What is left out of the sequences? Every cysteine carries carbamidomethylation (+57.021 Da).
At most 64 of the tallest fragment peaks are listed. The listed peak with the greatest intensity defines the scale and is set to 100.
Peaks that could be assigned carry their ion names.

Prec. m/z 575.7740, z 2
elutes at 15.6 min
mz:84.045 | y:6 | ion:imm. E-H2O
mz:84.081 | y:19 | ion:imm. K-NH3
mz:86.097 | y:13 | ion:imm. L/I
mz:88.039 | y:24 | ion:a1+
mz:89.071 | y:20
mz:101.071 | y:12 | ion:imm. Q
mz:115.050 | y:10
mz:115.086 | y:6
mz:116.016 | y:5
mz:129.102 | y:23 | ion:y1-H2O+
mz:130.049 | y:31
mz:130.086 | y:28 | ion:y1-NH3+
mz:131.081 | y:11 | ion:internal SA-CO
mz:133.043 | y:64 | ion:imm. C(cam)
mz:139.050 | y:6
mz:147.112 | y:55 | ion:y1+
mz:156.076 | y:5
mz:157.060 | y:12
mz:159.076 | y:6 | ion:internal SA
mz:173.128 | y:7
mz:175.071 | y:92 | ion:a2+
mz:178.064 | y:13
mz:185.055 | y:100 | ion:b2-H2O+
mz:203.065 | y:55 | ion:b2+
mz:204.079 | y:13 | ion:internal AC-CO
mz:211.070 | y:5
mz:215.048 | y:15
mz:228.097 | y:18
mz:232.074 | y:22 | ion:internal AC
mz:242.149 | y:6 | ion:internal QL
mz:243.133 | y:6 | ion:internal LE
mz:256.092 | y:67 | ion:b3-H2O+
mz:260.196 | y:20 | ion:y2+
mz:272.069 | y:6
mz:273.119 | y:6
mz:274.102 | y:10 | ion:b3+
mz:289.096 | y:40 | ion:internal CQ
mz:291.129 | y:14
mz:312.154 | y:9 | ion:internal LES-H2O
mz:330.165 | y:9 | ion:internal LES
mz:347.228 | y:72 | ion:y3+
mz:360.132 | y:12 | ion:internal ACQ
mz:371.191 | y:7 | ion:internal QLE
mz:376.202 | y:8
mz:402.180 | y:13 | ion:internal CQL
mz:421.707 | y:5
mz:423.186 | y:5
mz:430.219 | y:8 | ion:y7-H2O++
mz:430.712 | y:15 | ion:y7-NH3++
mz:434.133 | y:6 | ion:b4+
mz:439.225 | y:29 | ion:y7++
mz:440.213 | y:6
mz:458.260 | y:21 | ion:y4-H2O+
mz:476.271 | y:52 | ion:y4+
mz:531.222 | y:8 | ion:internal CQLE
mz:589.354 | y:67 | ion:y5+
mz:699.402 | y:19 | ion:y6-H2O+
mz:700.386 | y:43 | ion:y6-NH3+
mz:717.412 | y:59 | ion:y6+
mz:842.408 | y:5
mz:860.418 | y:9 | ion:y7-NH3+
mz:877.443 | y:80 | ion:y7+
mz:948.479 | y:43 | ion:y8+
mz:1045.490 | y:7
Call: DSACQLESLK
ID confidence: almost certain
Formula: C46H79N13O19S | Precursor mass error: -0.1 ppm | Share of listed intensity explained: 86% | Bond coverage: 8 of 9 | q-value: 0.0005 | From protein: Ribonuclease inhibitor (Rnh1, Q91VI7) | Protein positions: 191-200 | Precursor neutral mass: 1149.533 Da | Residues the ladder does not order: D1-S2

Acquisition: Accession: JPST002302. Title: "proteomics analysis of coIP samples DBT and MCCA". Organism: Mus musculus. The sample: treatment: anti-MCCA antibody pull-down. The proteins had been digested by trypsin. For these measurements the instrument was Q Exactive and fragmentation was done by HCD.